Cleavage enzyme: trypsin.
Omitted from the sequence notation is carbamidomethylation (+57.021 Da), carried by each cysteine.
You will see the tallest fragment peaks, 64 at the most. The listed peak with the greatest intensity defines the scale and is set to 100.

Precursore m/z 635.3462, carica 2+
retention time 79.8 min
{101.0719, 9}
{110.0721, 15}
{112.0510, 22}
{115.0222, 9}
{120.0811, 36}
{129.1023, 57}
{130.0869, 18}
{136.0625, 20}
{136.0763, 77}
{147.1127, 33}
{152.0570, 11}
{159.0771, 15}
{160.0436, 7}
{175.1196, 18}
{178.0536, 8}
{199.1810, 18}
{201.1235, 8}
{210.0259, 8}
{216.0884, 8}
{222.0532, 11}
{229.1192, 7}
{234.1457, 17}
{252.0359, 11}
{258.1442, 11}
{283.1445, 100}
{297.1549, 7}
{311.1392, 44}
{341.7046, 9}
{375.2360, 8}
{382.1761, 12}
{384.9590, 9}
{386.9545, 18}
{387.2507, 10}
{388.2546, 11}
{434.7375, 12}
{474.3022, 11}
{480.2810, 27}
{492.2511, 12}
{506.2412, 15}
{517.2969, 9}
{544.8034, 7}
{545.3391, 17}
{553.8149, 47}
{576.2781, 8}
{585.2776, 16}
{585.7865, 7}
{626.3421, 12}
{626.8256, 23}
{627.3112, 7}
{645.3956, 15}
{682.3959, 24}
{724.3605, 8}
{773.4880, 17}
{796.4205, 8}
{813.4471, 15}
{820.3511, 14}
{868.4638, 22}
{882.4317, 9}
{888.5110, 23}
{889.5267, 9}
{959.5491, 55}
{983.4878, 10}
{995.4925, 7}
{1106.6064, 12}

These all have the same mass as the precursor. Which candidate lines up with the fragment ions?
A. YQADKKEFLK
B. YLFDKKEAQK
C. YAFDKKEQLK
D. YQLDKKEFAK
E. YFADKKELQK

Option E: YFADKKELQK. Match counts for b and y ions: 3 for A, 3 for B, 11 for C, 3 for D and 14 for E.

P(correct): 99%
Matched peaks: 101.0719 (immonium Q), 120.0811 (immonium F), 129.1023 (y1-H2O), 130.0869 (y1-NH3), 136.0763 (immonium Y), 147.1127 (y1), 258.1442 (y2-NH3), 283.1445 (a2), 311.1392 (b2), 382.1761 (b3), 387.2507 (y6^2+), 388.2546 (y3), 480.2810 (y8^2+), 517.2969 (y4), 544.8034 (y9-H2O^2+), 553.8149 (y9^2+), 626.3421 (p-H2O^2+), 626.8256 (p-NH3^2+), 645.3956 (y5), 773.4880 (y6), 882.4317 (b7), 888.5110 (y7), 959.5491 (y8), 1106.6064 (y9)